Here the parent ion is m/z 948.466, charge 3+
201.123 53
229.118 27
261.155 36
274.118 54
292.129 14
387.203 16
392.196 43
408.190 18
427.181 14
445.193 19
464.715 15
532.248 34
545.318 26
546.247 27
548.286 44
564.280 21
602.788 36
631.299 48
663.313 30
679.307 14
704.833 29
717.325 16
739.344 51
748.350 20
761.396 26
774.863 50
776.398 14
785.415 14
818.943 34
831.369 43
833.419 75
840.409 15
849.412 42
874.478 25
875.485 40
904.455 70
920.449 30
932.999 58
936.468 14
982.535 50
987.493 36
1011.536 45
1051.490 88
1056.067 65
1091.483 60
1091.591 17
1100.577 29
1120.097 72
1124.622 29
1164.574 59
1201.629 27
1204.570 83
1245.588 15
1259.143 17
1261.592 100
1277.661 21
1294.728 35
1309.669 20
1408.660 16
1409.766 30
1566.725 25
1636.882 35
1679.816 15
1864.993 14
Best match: PFDPLM[Oxidation]NPYLGFSALLM[Oxidation]AGLDGVMNK, probability 60% or FPDPLM[Oxidation]NPYLGFSALLM[Oxidation]AGLDGVMNK, probability 15%
These differ by one swap of neighbours.
Annotated peaks (top candidate):
261.155	y2
274.118	GFS-18 internal
292.129	GFS internal
392.196	y3
548.286	y5
663.313	y6
717.325	b6
776.398	y7
831.369	b7
833.419	y8
904.455	y9
987.493	y10-64
1051.490	y10
1091.483	b9
1100.577	y11-64
1164.574	y11
1204.570	b10
1261.592	b11
1277.661	y12
1408.660	b12
1566.725	b14
1679.816	b15

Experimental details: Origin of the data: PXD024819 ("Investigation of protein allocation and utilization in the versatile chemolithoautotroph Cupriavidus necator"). Organism of origin: Cupriavidus necator H16. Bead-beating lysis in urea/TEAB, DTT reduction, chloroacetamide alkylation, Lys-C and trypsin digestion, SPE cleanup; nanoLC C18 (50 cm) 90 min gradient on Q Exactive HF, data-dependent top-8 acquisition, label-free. The sample: strain: H16 (DSM 428); genome: GCA_000009285.2; material: whole cells; setting: chemostat steady state; medium: minimal medium, ammonium limitation (fructose carbon source); dilution rate: 0.20 per hour. Protease: trypsin. Instrument used: Q Exactive HF. Fragmentation used: HCD.